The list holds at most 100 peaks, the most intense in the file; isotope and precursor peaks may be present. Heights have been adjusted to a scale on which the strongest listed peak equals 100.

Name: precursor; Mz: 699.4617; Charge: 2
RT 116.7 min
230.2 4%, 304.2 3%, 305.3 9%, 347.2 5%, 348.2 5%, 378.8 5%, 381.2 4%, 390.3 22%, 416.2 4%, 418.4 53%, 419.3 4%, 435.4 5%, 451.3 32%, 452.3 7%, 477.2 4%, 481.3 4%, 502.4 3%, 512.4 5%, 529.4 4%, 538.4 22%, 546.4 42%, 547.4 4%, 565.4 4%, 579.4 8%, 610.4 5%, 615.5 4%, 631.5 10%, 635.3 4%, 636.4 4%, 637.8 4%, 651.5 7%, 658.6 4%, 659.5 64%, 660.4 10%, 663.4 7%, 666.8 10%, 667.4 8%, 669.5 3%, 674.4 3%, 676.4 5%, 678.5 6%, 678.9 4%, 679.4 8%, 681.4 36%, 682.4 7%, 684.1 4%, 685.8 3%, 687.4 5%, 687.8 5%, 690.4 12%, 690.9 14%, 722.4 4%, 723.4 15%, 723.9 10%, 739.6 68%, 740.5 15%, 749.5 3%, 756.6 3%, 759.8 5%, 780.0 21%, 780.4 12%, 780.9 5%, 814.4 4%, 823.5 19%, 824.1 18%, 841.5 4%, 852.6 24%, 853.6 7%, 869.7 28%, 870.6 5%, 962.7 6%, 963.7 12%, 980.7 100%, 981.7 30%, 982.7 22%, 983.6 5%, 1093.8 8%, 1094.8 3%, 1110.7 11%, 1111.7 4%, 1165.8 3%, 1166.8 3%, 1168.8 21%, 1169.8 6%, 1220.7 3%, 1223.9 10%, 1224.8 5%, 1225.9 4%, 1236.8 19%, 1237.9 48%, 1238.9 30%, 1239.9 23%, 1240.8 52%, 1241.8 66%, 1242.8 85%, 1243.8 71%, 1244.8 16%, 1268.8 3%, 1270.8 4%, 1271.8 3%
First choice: (+304.21)-IQLPIIQLR, probability 99%
Modified residues: a TMTpro tag on the N-terminus; Formula: C59[13C]7H117N15[15N]2O15; Calculated monoisotopic mass: 1396.9091 Da; Matched intensity: 39%; Bonds covered: 8 of 8; Source protein: Inhibitor of nuclear factor kappa-B kinase subunit alpha (CHUK, O15111); Residues: 416-424; Organism: Homo sapiens; Neutral mass: 1396.909 Da
Ion assignments: [(416.2, "y3 +QLR"), (739.6, "y6 +PII"), (852.6, "y7 +L"), (980.7, "y8 +Q"), (418.4, "b1 +(+304.21)-I"), (546.4, "b2 +Q"), (659.5, "b3 +L"), (756.6, "b4 +P"), (869.7, "b5 +I"), (1110.7, "b7 +IQ"), (1223.9, "b8 +L"), (512.4, "y4-NH3"), (963.7, "y8-NH3"), (1093.8, "b7-NH3"), (390.3, "a1"), (631.5, "a3"), (690.4, "precursor-H2O²⁺"), (419.3, "b1 iso1"), (547.4, "b2 iso1"), (660.4, "b3 iso1"), (740.5, "y6 iso1"), (853.6, "y7 iso1"), (870.6, "b5 iso1"), (981.7, "y8 iso1"), (1094.8, "b7-NH3 iso1"), (1111.7, "b7 iso1"), (1224.8, "b8 iso1")]

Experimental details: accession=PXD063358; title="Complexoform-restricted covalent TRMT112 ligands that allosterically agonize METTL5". Organism of origin: Homo sapiens. The sample: strain: Ramos; material: cells; extract: streptavidin enrichment of probe-labelled proteins (protein-directed ABPP); method: TMT multiplex, MS3, Orbitrap; multiplexed conditions: DMSO or competitors FWG-1A, FWG-1B, FWG-2A, FWG-2B (50 µM, 3 h) followed by alkyne probes FWG-3A, FWG-3B, FWG-4A, FWG-4B (10 µM, 1 h); fraction: 01. Protein digestion was performed with trypsin. Which fragmentation method? CID. Fragment tolerance: 0.5 m/z.